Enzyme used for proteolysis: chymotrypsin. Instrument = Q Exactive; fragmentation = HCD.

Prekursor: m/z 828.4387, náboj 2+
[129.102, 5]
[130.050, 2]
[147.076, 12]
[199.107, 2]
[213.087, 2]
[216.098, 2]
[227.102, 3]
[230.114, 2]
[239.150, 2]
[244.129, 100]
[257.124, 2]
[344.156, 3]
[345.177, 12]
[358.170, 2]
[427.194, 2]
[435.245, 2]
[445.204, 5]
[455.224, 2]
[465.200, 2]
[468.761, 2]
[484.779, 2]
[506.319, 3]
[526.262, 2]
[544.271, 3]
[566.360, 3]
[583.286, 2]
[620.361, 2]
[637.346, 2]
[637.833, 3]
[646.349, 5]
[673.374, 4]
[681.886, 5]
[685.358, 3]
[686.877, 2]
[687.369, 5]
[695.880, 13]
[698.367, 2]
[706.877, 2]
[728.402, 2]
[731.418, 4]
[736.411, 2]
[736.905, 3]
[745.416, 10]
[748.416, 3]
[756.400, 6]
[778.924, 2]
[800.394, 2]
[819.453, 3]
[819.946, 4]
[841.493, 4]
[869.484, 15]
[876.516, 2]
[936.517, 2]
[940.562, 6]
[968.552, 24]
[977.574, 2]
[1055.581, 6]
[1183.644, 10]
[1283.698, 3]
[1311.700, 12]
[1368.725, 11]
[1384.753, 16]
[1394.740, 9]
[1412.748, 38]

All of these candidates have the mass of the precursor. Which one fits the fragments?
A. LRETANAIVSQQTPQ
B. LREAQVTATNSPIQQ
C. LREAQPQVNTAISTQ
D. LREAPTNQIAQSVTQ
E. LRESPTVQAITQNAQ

A: LRETANAIVSQQTPQ.

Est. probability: 0.99
Matched peaks: [(130.050, "y1-NH3"), (147.076, "y1"), (199.107, "int(TP)"), (216.098, "int(SQ)"), (227.102, "y2-NH3"), (230.114, "int(QT)"), (244.129, "y2"), (257.124, "int(QQ)"), (344.156, "int(SQQ)"), (345.177, "y3"), (358.170, "int(QQT)"), (435.245, "b8^2"), (445.204, "int(SQQT)"), (455.224, "y4-H2O"), (484.779, "b9^2"), (583.286, "y5-H2O"), (685.358, "b6"), (698.367, "b13-NH3^2"), (706.877, "b13^2"), (728.402, "a7"), (756.400, "b7"), (841.493, "a8"), (869.484, "b8"), (940.562, "a9"), (968.552, "b9"), (1055.581, "b10"), (1183.644, "b11"), (1283.698, "a12"), (1311.700, "b12"), (1384.753, "a13"), (1394.740, "b13-H2O"), (1412.748, "b13")]